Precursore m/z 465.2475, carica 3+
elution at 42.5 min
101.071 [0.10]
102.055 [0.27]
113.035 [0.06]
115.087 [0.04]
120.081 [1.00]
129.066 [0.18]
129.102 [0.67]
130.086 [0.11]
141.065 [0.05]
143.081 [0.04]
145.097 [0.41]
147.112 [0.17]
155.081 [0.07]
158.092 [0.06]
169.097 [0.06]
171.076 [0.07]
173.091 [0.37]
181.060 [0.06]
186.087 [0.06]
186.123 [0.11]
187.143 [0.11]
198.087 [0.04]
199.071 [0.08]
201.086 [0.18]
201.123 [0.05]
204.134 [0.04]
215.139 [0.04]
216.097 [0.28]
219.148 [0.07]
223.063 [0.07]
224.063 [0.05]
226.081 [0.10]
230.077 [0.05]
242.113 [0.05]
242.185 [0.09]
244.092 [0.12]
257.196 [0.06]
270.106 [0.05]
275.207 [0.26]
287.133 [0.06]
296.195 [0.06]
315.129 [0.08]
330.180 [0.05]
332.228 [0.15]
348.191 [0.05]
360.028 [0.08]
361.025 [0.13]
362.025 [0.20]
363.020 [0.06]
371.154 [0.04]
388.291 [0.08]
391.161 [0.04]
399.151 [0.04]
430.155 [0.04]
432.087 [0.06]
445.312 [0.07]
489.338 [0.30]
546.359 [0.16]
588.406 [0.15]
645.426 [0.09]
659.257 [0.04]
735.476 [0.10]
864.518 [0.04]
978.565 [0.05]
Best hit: TNAENEFVTIKK
Estimated confidence: probable
Formula: C61H100N16O21; Theoretical neutral mass: 1392.7249 Da; Precursor mass error: -3.0 ppm; Matched intensity: 51%; Bond coverage: 10 of 11; Measured neutral mass: 1392.721 Da; Order not fixed by the main ion series: T1-N2
Assignments:
m/z 147.112: y1
m/z 275.207: y2
m/z 388.291: y3
m/z 489.338: y4
m/z 588.406: y5
m/z 735.476: y6
m/z 864.518: y7
m/z 978.565: y8
m/z 216.097: b2
m/z 287.133: b3
m/z 659.257: b6
m/z 129.102: y1-H2O
m/z 130.086: y1-NH3
m/z 257.196: y2-H2O
m/z 198.087: b2-H2O
m/z 199.071: b2-NH3
m/z 270.106: b3-NH3
m/z 399.151: b4-NH3
m/z 315.129: int. NAE
m/z 330.180: int. FVT-H2O
m/z 348.191: int. FVT
m/z 391.161: int. NEF
m/z 102.055: E immonium
m/z 120.081: F immonium

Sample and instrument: The origin of the sample is Homo sapiens. Digestion protease: trypsin. The spectra were recorded with HCD fragmentation.